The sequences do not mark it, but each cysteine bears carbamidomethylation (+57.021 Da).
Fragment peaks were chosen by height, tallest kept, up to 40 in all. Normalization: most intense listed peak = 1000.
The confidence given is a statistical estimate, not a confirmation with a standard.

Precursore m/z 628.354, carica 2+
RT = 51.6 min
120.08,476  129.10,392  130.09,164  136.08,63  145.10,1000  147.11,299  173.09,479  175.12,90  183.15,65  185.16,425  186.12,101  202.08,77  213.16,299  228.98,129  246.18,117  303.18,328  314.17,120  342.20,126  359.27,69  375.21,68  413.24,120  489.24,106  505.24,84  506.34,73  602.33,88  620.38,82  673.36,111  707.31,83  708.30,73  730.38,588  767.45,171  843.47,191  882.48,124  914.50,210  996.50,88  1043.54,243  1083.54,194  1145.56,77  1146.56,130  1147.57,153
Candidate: VLEALGAIADQR
Confidence in the match: 0.99
Elemental formula: C54H94N16O18; Calculated mass: 1254.6932 Da; Backbone bonds with an ion: 9 of 11; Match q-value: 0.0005; Order taken from the database: V1-L2, A9-D10
Peak labels:
730.38 y7
185.16 a2
303.18 y2
213.16 b2
1043.54 y10
914.50 y9
843.47 y8
342.20 b3
413.24 b4
314.17 int. LEA
673.36 y6
489.24 y4
175.12 y1
602.33 y5

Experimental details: Sample details: organism: Metallosphaera javensis and Candidatus Micrarchaeota ARM-1; material: whole cells; treatment: co-culture with symbiont ARM-1. The sample was digested using trypsin. Instrument: Orbitrap Exploris 480; fragmentation: HCD.